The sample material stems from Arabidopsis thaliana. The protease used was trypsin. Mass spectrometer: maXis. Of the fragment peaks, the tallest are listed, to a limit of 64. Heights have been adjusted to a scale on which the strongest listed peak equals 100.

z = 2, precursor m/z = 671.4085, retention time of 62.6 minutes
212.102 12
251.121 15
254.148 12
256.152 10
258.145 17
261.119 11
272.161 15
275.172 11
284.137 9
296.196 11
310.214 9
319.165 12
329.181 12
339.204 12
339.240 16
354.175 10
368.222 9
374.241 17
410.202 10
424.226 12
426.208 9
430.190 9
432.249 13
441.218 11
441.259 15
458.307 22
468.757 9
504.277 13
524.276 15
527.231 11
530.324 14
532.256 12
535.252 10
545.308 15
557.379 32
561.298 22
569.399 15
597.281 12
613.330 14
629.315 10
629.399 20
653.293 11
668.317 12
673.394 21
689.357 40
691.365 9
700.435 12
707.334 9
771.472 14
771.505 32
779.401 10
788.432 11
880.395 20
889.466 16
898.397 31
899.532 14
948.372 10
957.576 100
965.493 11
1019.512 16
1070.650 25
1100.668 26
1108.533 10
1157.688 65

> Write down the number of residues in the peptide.
The peptide is 13 residues long.

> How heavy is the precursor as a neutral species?
By the relation M = (m/z − 1.00728) × 2, M is 1340.802 Da.

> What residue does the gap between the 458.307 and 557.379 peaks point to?
Taking the difference yields 99.072, in agreement with valine (V), residue mass 99.068.

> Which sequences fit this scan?
AISLGETLVLLGR
Certainty: 99%

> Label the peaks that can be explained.
- y4, 458.307
- y5 +V, 557.379
- y7 +TL, 771.505
- y9 +GE, 957.576
- y10 +L, 1070.650
- y11 +S, 1157.688
- b3 +AIS, 272.161
- b3-H2O, 254.148
Probable second peptide in the scan: ASVANVAPWVMTVGAGTLDR (3+), giving b3 258.145, b4 329.181, y4 504.277, y5 561.298, b7 613.330, y7 689.357